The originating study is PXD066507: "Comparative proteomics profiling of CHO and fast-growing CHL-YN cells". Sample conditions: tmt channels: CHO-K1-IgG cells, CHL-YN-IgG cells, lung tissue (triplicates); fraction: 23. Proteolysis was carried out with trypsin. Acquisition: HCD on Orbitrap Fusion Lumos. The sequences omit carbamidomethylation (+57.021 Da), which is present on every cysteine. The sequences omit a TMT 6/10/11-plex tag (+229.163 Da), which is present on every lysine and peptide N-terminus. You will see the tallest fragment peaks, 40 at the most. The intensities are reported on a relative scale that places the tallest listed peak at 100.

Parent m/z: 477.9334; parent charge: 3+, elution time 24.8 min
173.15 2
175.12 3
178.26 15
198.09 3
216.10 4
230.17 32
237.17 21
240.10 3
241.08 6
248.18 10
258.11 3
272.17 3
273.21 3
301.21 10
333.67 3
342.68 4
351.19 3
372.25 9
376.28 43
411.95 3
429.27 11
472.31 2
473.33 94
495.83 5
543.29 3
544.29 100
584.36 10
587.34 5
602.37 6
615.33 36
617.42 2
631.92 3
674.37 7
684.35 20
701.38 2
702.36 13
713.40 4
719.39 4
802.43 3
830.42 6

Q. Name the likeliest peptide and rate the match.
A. AAGDASQEPK
P(correct): 99%
Next best: none found

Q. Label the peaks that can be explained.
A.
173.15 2 ?
175.12 3 ?
178.26 15 ?
198.09 3 SQ-H2O internal
216.10 4 SQ internal
230.17 32 intact tag
237.17 21 y2++
240.10 3 QE-H2O internal
241.08 6 ?
248.18 10 ?
258.11 3 QE internal
272.17 3 ?
273.21 3 a1
301.21 10 b1
333.67 3 ?
342.68 4 ?
351.19 3 ?
372.25 9 b2
376.28 43 y1
411.95 3 ?
429.27 11 b3
472.31 2 ?
473.33 94 y2
495.83 5 ?
543.29 3 ?
544.29 100 b4
584.36 10 y3-H2O
587.34 5 a5
602.37 6 y3
615.33 36 b5
617.42 2 ?
631.92 3 ?
674.37 7 a6
684.35 20 b6-H2O
701.38 2 ?
702.36 13 b6
713.40 4 y4-NH3
719.39 4 ?
802.43 3 a7
830.42 6 b7

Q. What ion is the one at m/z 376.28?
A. The m/z 376.28 peak is y1, meaning the last residue (K), charge 1+.